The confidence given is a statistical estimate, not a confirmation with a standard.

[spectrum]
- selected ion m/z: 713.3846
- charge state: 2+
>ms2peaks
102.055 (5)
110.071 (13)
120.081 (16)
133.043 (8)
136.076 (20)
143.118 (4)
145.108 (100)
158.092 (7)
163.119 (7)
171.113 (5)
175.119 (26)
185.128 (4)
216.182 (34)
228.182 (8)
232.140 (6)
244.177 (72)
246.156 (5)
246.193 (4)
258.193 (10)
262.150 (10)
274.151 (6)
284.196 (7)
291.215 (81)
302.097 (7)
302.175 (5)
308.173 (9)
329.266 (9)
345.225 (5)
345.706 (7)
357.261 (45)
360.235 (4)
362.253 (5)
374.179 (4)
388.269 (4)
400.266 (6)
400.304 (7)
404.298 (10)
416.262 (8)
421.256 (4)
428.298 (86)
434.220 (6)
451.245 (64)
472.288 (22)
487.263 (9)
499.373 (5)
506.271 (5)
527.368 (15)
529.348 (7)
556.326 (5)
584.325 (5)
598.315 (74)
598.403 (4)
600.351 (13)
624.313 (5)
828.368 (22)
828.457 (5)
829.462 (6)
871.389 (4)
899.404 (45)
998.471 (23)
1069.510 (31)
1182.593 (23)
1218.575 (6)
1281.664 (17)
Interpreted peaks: 291.215 is y1+; 451.245 is y2+; 598.315 is y3+; 828.368 is y5+; 899.404 is y6+; 998.471 is y7+; 1069.510 is y8+; 1182.593 is y9+; 244.177 is b1+; 357.261 is b2+; 428.298 is b3+; 527.368 is b4+; 598.403 is b5+; 828.457 is b7+; 434.220 is y2-NH3+; 216.182 is a1+; 329.266 is a2+; 400.304 is a3+; 499.373 is a4+; 143.118 is AV-CO internal; 171.113 is AV internal; 185.128 is IA internal; 284.196 is IAV internal; 302.097 is ADD internal; 120.081 is immonium F; 133.043 is immonium C(cam); 145.108 is tag ion; 829.462 is b7+ M+1
Plausible peptides:
1. (itraq4)-VIAVADDFC(cam)K(itraq4) [confident, 99%]
Modified residues: an iTRAQ 4-plex tag on the N-terminus, carbamidomethylation on C9 and an iTRAQ 4-plex tag on K10 | Elemental formula: C58[13C]6H104N14[15N]2O18S | Calculated mass: 1424.7577 Da | Precursor mass error: -2.2 ppm | Matched intensity: 73% | Species: Mus musculus | Measured neutral mass: 1424.755 Da | Order not shown by the fragments: none

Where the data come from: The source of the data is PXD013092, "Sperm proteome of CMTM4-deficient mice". Sample origin: Mus musculus. Recorded for this sample: material: sperm; itraq mix: Cmtm4 knockout and wild type. The proteins were cleaved with trypsin. Note that the instrument was Q Exactive.